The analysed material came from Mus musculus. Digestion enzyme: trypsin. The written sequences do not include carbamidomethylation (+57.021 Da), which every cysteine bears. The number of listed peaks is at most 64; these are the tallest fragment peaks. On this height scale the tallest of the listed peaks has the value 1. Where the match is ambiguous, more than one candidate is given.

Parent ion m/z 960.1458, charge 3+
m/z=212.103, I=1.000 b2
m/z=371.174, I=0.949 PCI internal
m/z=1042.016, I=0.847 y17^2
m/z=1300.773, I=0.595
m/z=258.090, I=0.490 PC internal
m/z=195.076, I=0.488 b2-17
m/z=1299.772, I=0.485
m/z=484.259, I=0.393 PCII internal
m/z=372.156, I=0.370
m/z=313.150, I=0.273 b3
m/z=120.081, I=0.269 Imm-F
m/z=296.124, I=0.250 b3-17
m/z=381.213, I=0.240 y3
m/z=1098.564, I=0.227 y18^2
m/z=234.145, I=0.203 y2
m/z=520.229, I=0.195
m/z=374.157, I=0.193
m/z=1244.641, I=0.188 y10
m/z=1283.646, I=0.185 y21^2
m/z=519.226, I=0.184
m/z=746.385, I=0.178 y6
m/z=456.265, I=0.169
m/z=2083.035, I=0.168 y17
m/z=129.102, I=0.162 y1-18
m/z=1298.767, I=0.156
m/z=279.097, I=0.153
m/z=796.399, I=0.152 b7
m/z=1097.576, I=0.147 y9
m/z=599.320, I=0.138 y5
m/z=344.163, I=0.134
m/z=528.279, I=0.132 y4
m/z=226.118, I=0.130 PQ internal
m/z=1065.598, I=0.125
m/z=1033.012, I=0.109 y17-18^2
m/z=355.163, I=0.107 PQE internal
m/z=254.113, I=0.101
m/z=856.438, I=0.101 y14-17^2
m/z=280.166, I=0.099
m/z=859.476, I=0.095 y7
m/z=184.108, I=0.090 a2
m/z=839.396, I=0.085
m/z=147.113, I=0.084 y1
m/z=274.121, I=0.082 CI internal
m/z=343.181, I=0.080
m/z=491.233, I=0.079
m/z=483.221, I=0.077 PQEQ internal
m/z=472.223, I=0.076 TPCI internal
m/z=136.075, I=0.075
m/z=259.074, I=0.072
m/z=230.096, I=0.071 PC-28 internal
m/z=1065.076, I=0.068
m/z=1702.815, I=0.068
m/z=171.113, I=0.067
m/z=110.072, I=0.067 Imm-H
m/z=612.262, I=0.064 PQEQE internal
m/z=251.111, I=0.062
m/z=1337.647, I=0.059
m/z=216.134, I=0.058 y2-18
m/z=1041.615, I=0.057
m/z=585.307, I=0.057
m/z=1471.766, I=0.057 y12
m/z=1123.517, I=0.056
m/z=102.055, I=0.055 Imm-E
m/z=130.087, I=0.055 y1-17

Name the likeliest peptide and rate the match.
1. NPTPCIIPQEQENIFHTIFAFFSK	99%